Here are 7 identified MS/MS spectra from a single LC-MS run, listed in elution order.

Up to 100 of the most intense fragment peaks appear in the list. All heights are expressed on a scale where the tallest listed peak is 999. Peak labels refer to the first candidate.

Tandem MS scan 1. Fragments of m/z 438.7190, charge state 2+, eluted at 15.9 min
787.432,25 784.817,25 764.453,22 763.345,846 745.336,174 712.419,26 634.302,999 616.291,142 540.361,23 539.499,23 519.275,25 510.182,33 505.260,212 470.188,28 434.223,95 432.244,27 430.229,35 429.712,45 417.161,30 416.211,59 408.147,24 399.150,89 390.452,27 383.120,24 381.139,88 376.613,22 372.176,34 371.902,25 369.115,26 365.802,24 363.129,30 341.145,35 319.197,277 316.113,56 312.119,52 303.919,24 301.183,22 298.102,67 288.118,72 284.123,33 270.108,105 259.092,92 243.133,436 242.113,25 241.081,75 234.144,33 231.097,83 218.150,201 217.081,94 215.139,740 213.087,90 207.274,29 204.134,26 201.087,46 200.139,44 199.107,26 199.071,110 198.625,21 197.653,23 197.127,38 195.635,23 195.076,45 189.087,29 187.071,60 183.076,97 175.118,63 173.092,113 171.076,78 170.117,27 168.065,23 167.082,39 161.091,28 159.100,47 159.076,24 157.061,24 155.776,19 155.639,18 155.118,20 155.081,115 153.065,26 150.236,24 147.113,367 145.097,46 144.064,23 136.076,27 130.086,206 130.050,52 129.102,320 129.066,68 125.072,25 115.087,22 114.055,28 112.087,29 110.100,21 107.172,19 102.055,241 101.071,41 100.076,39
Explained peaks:
E immonium: 102.055
y1-H2O: 129.102
y1-NH3: 130.086
internal TA-CO: 145.097
y1: 147.113
internal TA-H2O: 155.081
internal AD-CO: 159.076
internal TA: 173.092
internal EA-H2O: 183.076
internal AD: 187.071
internal DT-CO: 189.087
internal DT-H2O: 199.071
y2-H2O: 200.139
internal EA: 201.087
a2: 215.139
internal DT: 217.081
y2: 218.150
internal EE-CO: 231.097
internal EE-H2O: 241.081
b2: 243.133
internal EE: 259.092
internal ADT-H2O: 270.108
internal ADT: 288.118
internal EAD-H2O: 298.102
y3-H2O: 301.183
internal EAD: 316.113
y3: 319.197
b3: 372.176
y4-H2O: 416.211
internal EADT: 417.161
precursor-H2O++: 429.712
y4: 434.223
y5: 505.260
y6-H2O: 616.291
y6: 634.302
y7-H2O: 745.336
y7: 763.345
Candidate: IEEADTAK (prob. 99%)
Explained intensity: 77%
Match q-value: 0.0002

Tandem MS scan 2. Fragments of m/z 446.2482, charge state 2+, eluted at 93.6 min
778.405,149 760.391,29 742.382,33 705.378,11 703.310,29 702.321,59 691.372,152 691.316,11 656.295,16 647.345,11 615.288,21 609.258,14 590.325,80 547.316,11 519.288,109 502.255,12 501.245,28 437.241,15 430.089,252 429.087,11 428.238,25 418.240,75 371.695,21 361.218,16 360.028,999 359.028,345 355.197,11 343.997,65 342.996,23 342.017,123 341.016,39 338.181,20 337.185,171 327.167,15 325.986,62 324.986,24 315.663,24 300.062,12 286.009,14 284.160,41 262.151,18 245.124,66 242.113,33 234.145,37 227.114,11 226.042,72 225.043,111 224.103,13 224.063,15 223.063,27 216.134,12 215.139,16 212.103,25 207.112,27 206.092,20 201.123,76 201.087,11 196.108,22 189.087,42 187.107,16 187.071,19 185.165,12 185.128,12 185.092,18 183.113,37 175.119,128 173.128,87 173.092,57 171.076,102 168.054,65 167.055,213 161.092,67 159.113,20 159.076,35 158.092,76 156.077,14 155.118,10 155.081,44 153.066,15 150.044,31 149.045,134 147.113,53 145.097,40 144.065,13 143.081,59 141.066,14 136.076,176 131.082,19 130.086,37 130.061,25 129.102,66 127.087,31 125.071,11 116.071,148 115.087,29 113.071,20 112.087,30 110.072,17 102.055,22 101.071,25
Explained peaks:
R-NH3 immonium: 112.087
y1-NH3: 158.092
a2: 173.128
y1: 175.119
b2-H2O: 183.113
b2: 201.123
y2-NH3: 245.124
y2: 262.151
b3-H2O: 284.160
y7-H2O++: 337.185
b4-H2O: 355.197
y3: 361.218
y4: 418.240
precursor-H2O++: 437.241
y5: 519.288
y6: 590.325
y7: 691.372
y8-H2O: 760.391
y8: 778.405
Candidate: ISTATGVSR (prob. 99%)
Explained intensity: 23%
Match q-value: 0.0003

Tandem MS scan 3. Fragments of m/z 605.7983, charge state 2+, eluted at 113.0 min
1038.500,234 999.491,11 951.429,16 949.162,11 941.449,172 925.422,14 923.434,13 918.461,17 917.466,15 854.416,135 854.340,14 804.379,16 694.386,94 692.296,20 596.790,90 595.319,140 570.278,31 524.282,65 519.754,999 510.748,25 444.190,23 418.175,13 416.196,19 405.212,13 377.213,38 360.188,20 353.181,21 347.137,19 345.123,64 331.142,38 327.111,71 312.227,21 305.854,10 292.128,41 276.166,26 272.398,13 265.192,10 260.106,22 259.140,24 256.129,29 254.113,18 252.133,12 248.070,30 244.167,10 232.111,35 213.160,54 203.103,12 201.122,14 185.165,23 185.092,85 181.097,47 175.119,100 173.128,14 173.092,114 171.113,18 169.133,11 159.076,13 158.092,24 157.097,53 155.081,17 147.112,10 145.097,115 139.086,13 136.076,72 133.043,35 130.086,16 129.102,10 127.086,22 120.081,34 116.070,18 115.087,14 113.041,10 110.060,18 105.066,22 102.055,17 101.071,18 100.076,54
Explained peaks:
F immonium: 120.081
C(cam) immonium: 133.043
a2: 145.097
b2-H2O: 155.081
internal PS-CO: 157.097
y1-NH3: 158.092
internal VA: 171.113
b2: 173.092
y1: 175.119
internal PS: 185.092
internal TT: 203.103
internal C[Carbamidomethyl]V-CO: 232.111
internal SC[Carbamidomethyl]: 248.070
b3-H2O: 252.133
y2-NH3: 259.140
internal C[Carbamidomethyl]V: 260.106
y2: 276.166
internal PSC[Carbamidomethyl]-H2O: 327.111
internal C[Carbamidomethyl]VA: 331.142
internal PSC[Carbamidomethyl]: 345.123
internal SC[Carbamidomethyl]V: 347.137
y3-NH3: 360.188
y3: 377.213
internal SC[Carbamidomethyl]VA: 418.175
internal PSC[Carbamidomethyl]V: 444.190
y9-H2O++: 510.748
y9++: 519.754
y4: 524.282
y10++: 570.278
y5: 595.319
precursor-H2O++: 596.790
y6: 694.386
y7: 854.416
y8-H2O: 923.434
y8: 941.449
y9: 1038.500
Candidate: ATPSC[Carbamidomethyl]VAFTTR (prob. 99%)
Explained intensity: 79%
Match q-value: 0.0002

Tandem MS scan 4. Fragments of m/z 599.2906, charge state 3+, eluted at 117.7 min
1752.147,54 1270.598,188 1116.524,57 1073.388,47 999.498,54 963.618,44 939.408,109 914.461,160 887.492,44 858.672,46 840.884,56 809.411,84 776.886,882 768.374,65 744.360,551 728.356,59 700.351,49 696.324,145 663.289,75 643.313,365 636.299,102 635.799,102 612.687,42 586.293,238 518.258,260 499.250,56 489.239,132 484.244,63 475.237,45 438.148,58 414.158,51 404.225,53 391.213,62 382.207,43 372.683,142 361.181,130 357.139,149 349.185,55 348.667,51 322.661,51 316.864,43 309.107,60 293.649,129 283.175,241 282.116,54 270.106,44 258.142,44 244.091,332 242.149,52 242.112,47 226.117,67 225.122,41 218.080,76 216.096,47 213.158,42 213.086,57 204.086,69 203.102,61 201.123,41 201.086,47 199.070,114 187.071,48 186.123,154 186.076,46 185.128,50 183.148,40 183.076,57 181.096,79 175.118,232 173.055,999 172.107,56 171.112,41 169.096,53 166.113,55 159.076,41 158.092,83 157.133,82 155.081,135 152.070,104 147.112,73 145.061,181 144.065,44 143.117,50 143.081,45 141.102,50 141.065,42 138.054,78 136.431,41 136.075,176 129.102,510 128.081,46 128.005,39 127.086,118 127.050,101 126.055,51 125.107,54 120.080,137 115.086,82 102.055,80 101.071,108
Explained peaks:
Q immonium: 101.071
E immonium: 102.055
internal PG-CO: 127.086
internal TG-H2O: 141.065
internal AP-CO: 141.102
internal GI-CO: 143.117
a2: 145.061
internal PG: 155.081
y1-NH3: 158.092
internal TG: 159.076
internal AP: 169.096
internal GI: 171.112
b2: 173.055
y1: 175.118
y3++: 181.096
internal GK: 186.123
internal GE: 187.071
a3: 216.096
internal PQ: 226.117
internal PGS: 242.112
b3: 244.091
internal PGK: 283.175
y5++: 293.649
internal PGSD: 357.139
y3: 361.181
y7++: 372.683
internal PGSDG: 414.158
y4: 489.239
y16+++: 518.258
y5: 586.293
y13++: 635.799
y13++ isotope: 636.299
y6: 643.313
y15++: 728.356
y7: 744.360
y16-NH3++: 768.374
y16++: 776.886
y9: 914.461
b11: 939.408
y11: 1116.524
y13: 1270.598
Candidate: DGAPGKPGSDGITGPQGER (prob. 99%)
Explained intensity: 63%
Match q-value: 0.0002

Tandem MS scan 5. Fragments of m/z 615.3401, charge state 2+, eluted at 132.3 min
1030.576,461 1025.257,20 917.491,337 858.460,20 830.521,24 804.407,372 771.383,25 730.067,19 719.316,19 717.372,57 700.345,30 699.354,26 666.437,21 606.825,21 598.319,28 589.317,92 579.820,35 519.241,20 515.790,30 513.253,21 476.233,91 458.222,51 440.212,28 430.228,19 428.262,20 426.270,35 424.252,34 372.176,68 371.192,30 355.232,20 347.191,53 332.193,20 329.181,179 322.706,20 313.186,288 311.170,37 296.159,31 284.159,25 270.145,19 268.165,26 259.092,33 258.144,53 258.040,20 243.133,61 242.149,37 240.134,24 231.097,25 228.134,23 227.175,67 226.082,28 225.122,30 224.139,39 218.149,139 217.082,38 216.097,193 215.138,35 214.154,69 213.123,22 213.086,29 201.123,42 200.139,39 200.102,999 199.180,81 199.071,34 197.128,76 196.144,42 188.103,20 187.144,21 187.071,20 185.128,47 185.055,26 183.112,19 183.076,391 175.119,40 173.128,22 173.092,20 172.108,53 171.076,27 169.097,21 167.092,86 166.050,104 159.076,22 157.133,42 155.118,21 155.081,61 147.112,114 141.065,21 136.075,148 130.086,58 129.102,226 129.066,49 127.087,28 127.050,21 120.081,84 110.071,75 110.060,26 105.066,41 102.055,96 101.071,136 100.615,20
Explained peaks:
Q immonium: 101.071
E immonium: 102.055
y1-H2O: 129.102
y1-NH3: 130.086
y1: 147.112
a2: 172.108
b2-NH3: 183.076
internal SQ-CO: 188.103
internal LL-CO: 199.180
b2: 200.102
y2-H2O: 200.139
y2-NH3: 201.123
internal QL-CO: 214.154
internal LE-CO: 215.138
internal SQ: 216.097
y2: 218.149
internal LE-H2O: 225.122
internal LL: 227.175
internal EE-CO: 231.097
internal QL: 242.149
internal LE: 243.133
internal EE: 259.092
b3-NH3: 296.159
b3: 313.186
y3-H2O: 329.181
y3: 347.191
internal QLL: 355.232
internal QLE: 371.192
internal LEE: 372.176
b4: 426.270
y4-H2O: 458.222
y4: 476.233
y9++: 515.790
y10++: 579.820
y5: 589.317
precursor-NH3++: 606.825
y6-NH3: 700.345
y6: 717.372
y7: 804.407
y8: 917.491
y9: 1030.576
Candidate: AQLLSQLEEAK (prob. 99%)
Explained intensity: 72%
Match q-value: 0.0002

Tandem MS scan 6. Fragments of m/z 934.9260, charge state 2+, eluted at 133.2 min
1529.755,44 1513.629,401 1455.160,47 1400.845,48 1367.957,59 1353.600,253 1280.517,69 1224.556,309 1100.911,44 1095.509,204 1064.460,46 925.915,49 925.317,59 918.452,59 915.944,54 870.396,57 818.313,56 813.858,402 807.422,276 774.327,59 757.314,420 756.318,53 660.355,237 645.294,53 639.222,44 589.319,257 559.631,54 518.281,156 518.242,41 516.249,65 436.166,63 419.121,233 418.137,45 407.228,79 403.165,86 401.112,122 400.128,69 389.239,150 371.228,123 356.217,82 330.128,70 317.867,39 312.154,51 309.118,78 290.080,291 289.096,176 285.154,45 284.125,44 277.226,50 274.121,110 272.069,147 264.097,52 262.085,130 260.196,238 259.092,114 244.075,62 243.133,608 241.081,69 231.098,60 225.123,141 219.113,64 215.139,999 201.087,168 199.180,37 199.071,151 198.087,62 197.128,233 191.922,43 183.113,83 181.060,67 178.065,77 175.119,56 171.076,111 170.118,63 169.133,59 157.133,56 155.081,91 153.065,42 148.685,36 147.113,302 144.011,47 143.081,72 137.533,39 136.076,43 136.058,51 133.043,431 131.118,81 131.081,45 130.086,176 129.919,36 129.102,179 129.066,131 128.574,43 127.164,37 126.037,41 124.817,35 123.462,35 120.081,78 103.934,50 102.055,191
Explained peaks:
a1: 102.055
F immonium: 120.081
y1-H2O: 129.102
y1-NH3: 130.086
C(cam) immonium: 133.043
internal AA: 143.081
y1: 147.113
internal AE: 201.087
a2: 215.139
internal FA: 219.113
b2-H2O: 225.123
internal EE-CO: 231.098
internal EE-H2O: 241.081
b2: 243.133
internal EE: 259.092
y2: 260.196
internal C[Carbamidomethyl]E-CO: 262.085
internal C[Carbamidomethyl]E-H2O: 272.069
internal IC[Carbamidomethyl]: 274.121
internal C[Carbamidomethyl]Q: 289.096
internal C[Carbamidomethyl]E: 290.080
internal AEE: 330.128
b3: 356.217
y3-H2O: 371.228
y3: 389.239
internal EC[Carbamidomethyl]Q-H2O: 400.128
internal C[Carbamidomethyl]EE-H2O: 401.112
internal IC[Carbamidomethyl]E: 403.165
internal EC[Carbamidomethyl]Q: 418.137
internal C[Carbamidomethyl]EE: 419.121
internal C[Carbamidomethyl]QF: 436.166
b4: 516.249
y4: 518.281
y5: 589.319
b5: 645.294
y6: 660.355
b6-H2O: 756.318
y12++: 757.314
b6: 774.327
y7: 807.422
y13++: 813.858
y14++: 870.396
y8-NH3: 918.452
precursor-H2O++: 925.915
y9: 1095.509
y10: 1224.556
b10: 1280.517
y11: 1353.600
y12: 1513.629
Candidate: ELIC[Carbamidomethyl]EEC[Carbamidomethyl]QFAAEELK (prob. 99%)
Explained intensity: 75%
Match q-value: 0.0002

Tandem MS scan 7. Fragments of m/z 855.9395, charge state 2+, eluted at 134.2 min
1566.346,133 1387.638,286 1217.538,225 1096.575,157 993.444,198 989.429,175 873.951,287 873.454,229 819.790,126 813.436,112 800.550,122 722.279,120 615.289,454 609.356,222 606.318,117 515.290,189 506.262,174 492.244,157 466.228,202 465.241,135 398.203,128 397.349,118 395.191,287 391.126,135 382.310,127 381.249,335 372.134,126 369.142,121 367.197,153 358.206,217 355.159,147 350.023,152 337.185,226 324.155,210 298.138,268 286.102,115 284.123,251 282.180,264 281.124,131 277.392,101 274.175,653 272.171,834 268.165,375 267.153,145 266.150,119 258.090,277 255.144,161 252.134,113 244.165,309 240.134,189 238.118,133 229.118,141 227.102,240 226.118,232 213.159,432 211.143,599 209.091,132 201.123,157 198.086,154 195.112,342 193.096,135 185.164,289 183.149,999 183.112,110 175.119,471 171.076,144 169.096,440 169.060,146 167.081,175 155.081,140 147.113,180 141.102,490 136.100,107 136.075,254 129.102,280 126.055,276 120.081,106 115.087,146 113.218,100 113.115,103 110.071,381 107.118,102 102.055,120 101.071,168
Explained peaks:
E immonium: 102.055
y1-H2O: 129.102
y1: 147.113
a2: 183.149
b2: 211.143
y2: 244.165
internal PIG: 268.165
internal GEP: 284.123
y3: 358.206
internal PC[Carbamidomethyl]N: 372.134
b4: 381.249
b6: 609.356
y5: 615.289
y9: 989.429
b11: 1096.575
y11: 1217.538
y13: 1387.638
Candidate: IPIGLDITSGEPC[Carbamidomethyl]NPK (prob. 99%)
Explained intensity: 28%
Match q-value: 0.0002

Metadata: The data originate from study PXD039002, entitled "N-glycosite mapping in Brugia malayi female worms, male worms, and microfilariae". The sample under study is from Brugia malayi. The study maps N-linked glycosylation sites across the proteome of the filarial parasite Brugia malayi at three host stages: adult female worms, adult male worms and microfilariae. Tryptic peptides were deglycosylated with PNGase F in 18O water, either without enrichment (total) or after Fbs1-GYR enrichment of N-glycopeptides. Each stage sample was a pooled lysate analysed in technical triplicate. Sample details: material: whole worms; time: adult male; treatment: PNGase F deglycosylation in 18O water; extract: total tryptic peptides (no enrichment). For digestion, trypsin was used. Acquisition was done on Q Exactive.